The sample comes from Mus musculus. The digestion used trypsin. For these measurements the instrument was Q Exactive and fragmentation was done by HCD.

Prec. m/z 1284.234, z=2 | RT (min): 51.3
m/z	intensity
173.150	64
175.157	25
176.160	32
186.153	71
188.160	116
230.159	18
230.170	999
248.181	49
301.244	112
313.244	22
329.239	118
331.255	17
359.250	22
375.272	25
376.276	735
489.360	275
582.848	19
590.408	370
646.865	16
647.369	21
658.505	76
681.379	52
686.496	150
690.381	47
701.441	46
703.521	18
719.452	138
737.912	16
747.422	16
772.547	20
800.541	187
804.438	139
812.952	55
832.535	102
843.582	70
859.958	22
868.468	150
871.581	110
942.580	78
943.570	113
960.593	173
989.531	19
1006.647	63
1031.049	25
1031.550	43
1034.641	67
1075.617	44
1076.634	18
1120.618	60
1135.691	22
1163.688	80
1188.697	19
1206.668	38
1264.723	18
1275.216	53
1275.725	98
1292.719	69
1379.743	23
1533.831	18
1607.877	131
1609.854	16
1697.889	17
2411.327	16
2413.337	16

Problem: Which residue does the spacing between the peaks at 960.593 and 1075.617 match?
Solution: The gap comes to 115.024. The residue that fits is aspartate (D), residue mass 115.027.

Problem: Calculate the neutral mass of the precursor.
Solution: Mass (neutral) 2566.453 Da, computed as (m/z − 1.00728) × 2.

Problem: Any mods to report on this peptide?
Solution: Yes, it is modified: a TMT 6/10/11-plex tag on the N-terminus, a TMT 6/10/11-plex tag on K2 and a TMT 6/10/11-plex tag on K16.

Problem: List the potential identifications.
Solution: (+229.16)-VK(+229.16)NAYEESLDQLETLK(+229.16)
Assignment confidence: very high, 99%
Also possible: nothing close

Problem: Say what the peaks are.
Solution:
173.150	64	n/a
175.157	25	n/a
176.160	32	n/a
186.153	71	n/a
188.160	116	n/a
230.159	18	n/a
230.170	999	intact tag
248.181	49	n/a
301.244	112	a1
313.244	22	n/a
329.239	118	b1
331.255	17	n/a
359.250	22	y1-17
375.272	25	n/a
376.276	735	y1
489.360	275	y2
582.848	19	n/a
590.408	370	y3
646.865	16	n/a
647.369	21	n/a
658.505	76	a2
681.379	52	b8-18^2+
686.496	150	b2
690.381	47	b8^2+
701.441	46	y4-18
703.521	18	n/a
719.452	138	y4
737.912	16	b9-18^2+
747.422	16	n/a
772.547	20	a3
800.541	187	b3
804.438	139	b10^2+
812.952	55	n/a
832.535	102	y5
843.582	70	a4
859.958	22	b11-17^2+
868.468	150	b11^2+
871.581	110	b4
942.580	78	y6-18
943.570	113	y6-17
960.593	173	y6
989.531	19	b13^2+
1006.647	63	a5
1031.049	25	b14-18^2+
1031.550	43	b14-17^2+
1034.641	67	b5
1075.617	44	y7
1076.634	18	n/a
1120.618	60	n/a
1135.691	22	a6
1163.688	80	b6
1188.697	19	y8
1206.668	38	n/a
1264.723	18	n/a
1275.216	53	p-18^2+
1275.725	98	p-18^2+ isotope
1292.719	69	b7
1379.743	23	n/a
1533.831	18	y11
1607.877	131	b10
1609.854	16	n/a
1697.889	17	n/a
2411.327	16	n/a
2413.337	16	n/a

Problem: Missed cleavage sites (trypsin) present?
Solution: Cleavage did not occur after K2; the total is 1.

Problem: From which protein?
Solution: Myosin-4 (Myh4, Q5SX39), residues 1488 to 1503.